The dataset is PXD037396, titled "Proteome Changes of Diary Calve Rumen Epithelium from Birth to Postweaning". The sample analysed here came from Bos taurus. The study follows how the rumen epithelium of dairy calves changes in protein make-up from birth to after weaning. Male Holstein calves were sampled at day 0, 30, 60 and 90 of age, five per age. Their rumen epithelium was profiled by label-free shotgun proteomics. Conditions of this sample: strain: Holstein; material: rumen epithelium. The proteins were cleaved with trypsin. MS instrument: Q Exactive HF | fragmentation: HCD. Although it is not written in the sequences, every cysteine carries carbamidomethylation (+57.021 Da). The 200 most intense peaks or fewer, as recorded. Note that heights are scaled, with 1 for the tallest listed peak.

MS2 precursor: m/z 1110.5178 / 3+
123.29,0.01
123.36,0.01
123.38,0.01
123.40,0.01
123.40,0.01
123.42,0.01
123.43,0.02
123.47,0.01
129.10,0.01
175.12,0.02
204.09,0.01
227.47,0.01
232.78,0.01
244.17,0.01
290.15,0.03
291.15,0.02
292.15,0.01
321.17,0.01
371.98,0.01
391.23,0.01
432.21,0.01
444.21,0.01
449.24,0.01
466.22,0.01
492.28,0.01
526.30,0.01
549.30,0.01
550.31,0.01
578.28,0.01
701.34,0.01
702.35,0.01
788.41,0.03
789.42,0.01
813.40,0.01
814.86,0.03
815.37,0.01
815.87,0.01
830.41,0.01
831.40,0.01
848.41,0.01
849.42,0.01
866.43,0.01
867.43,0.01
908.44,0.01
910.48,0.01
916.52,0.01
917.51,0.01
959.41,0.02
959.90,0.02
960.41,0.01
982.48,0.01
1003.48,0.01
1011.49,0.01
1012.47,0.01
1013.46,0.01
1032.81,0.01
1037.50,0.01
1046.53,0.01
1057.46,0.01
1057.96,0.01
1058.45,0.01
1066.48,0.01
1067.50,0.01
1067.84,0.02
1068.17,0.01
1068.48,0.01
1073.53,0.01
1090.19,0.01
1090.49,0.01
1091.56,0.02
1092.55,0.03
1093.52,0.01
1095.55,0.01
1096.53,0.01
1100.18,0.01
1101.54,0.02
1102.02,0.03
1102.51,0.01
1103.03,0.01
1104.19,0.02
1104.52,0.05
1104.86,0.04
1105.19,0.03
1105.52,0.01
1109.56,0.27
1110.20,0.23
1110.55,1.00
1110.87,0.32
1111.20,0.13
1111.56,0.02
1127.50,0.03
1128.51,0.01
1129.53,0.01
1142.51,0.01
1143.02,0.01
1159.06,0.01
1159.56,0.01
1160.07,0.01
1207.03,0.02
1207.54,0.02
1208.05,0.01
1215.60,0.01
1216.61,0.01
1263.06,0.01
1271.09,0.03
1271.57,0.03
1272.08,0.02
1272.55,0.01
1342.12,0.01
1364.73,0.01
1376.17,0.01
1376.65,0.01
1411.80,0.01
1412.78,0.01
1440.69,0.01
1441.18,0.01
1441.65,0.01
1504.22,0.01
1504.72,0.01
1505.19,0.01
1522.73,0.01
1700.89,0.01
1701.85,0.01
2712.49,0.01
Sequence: REPVEQTGDDERTDCEPVGLEKPIEQSSK via the M+1 peak
Confidence: 80%
Measured neutral mass: 3328.532 Da (M+1 peak)
What each peak is: 129.10 is y1-H2O | 321.17 is y3 | 432.21 is y4-NH3 | 449.24 is y4 | 578.28 is y5 | 788.41 is y7 | 789.42 is y7 isotope | 814.86 is b14^2+ | 908.44 is y16^2+ | 916.52 is y8 | 917.51 is y8 isotope | 959.41 is b16^2+ | 1012.47 is b9 | 1057.46 is b18^2+ | 1057.96 is b18^2+ isotope | 1092.55 is y19-H2O^2+ | 1101.54 is y19^2+ | 1104.19 is parent-H2O^3+ | 1104.52 is parent-NH3^3+ | 1104.86 is parent-NH3^3+ isotope | 1105.19 is parent-NH3^3+ 2nd isotope | 1105.52 is parent-NH3^3+ 3rd isotope | 1110.20 is parent^3+ | 1127.50 is b10 | 1128.51 is b10 isotope | 1142.51 is b20^2+ | 1143.02 is b20^2+ isotope | 1159.06 is y20^2+ | 1159.56 is y20^2+ isotope | 1160.07 is y20^2+ 2nd isotope | 1207.03 is b21^2+ | 1207.54 is b21^2+ isotope | 1208.05 is b21^2+ 2nd isotope | 1271.09 is b22^2+ | 1376.17 is b24^2+ | 1411.80 is y13 | 1440.69 is b25^2+